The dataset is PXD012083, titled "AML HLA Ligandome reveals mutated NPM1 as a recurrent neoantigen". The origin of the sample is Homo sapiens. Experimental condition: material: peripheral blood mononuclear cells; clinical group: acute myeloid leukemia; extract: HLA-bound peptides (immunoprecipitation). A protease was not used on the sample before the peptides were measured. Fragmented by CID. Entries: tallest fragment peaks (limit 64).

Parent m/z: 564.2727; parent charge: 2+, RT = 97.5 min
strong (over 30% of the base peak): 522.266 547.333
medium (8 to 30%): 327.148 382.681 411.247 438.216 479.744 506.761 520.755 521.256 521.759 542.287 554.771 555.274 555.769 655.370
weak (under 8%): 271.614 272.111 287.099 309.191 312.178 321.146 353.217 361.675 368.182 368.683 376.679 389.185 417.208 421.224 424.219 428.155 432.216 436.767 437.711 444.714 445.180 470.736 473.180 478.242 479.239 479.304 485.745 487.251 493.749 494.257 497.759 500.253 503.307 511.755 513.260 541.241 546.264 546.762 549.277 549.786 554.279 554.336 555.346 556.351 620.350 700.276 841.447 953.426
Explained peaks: y2 = 312.178, y3 = 411.247, y4 = 542.287, y5 = 655.370, y6 = 841.447, y6²⁺ = 421.224, y7²⁺ = 478.242, y8²⁺ = 506.761, b3 = 287.099, b4 = 473.180, b8 = 953.426, b6-NH3 = 700.276, a4 = 445.180, precursor-H2O²⁺ = 555.274, precursor-NH3²⁺ = 555.769
Match: DGNWLMVHR, probability 99%
Theoretical neutral mass: 1126.5342 Da | Explained intensity: 27% | Backbone bonds with an ion: 8 of 8 | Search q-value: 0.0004 | From protein: Copine-3 (CPNE3, O75131) | Location: 171-179 | Organism: Homo sapiens | Stretches of unproven order: none